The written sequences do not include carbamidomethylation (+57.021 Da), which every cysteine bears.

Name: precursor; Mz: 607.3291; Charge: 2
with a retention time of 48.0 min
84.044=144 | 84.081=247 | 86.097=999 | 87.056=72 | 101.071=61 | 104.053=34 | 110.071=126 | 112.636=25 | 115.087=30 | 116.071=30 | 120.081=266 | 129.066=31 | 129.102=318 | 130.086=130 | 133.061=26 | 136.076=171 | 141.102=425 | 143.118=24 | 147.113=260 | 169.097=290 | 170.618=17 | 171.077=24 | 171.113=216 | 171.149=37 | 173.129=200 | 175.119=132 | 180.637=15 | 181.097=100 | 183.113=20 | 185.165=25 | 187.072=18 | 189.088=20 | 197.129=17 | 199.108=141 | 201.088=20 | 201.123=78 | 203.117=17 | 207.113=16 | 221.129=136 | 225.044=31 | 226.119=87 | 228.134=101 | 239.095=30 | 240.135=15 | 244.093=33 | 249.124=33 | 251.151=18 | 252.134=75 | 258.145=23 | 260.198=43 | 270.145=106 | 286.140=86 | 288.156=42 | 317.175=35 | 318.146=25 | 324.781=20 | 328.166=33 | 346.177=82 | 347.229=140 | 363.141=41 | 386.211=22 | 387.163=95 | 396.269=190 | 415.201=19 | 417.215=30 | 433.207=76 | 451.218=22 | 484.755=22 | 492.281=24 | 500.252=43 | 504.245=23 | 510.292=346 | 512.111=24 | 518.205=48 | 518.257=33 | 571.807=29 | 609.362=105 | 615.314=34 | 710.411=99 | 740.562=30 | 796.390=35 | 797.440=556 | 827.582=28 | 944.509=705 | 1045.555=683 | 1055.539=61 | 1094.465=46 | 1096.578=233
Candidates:
- APTFSTVYSIK (99%)
Mods: none
Chemical formula: C57H88N12O17
Precursor mass error: +3.8 ppm
Share of listed intensity explained: 75%
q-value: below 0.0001
Measured neutral mass: 1212.644 Da
Ion assignments: y1 147.113, y2 260.198, y3 347.229, y4 510.292, y5 609.362, y6 710.411, y7 797.440, y8 944.509, y9 1045.555, y10++ 571.807, b2 169.097, b3 270.145, b4 417.215, b5 504.245, y1-H2O 129.102, y1-NH3 130.086, y4-H2O 492.281, b3-H2O 252.134, a2 141.102, int ST-H2O 171.077, int PT-CO 171.113, int TV-CO 173.129, int PT-H2O 181.097, int TV-H2O 183.113, int ST 189.088, int PT 199.108, int TV 201.123, int TF-CO 221.129, int TF 249.124, int STV 288.156, int PTF-H2O 328.166, int PTF 346.177, int PTFS 433.207, int STVY 451.218, immonium K-NH3 84.081, immonium L/I 86.097, immonium F 120.081, immonium Y 136.076

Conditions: Sample organism: Schistosoma mansoni. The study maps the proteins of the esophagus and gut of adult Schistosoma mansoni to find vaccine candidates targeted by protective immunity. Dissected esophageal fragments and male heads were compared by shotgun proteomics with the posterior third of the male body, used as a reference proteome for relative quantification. The sample: material: esophageal fragment; time: adult, 45 days after mouse infection. Peptides were produced with trypsin as the protease.